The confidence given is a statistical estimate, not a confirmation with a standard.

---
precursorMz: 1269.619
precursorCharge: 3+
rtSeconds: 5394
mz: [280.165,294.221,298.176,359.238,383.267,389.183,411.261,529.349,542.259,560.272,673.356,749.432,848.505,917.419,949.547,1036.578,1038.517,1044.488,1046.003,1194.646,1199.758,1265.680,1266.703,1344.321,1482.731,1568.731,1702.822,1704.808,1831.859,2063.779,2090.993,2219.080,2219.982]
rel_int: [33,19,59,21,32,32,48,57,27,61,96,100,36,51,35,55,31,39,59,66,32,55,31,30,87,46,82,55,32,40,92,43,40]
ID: FDPSLIPEMGSMGLLGAPYQGYGC(cam)AGTSTVGYGLIAR - good
Chemical formula: C169H260N42O52S3
Calculated mass: 3805.8154 Da
Bond coverage: 14 of 36
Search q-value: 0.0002
Order taken from the database: F1-L5, P7-L15, G16-A17, P18-Q20, G21-Y22, G23-C24, G26-T27, G31-Y32, G33-L34, I35-R37
Interpreted peaks: {"280.165": "internal PSL-H2O", "298.176": "internal PSL", "359.238": "y3", "389.183": "internal PYQ", "411.261": "internal PSLI", "529.349": "y5", "542.259": "b5-H2O", "560.272": "b5", "673.356": "b6", "749.432": "y7", "848.505": "y8", "949.547": "y9", "1036.578": "y10", "1046.003": "y20++", "1194.646": "y12", "1265.680": "y13", "1482.731": "y15", "1702.822": "y17", "2090.993": "y20", "2219.080": "y22"}

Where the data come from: Proteins were digested with trypsin. The fragmentation method was HCD.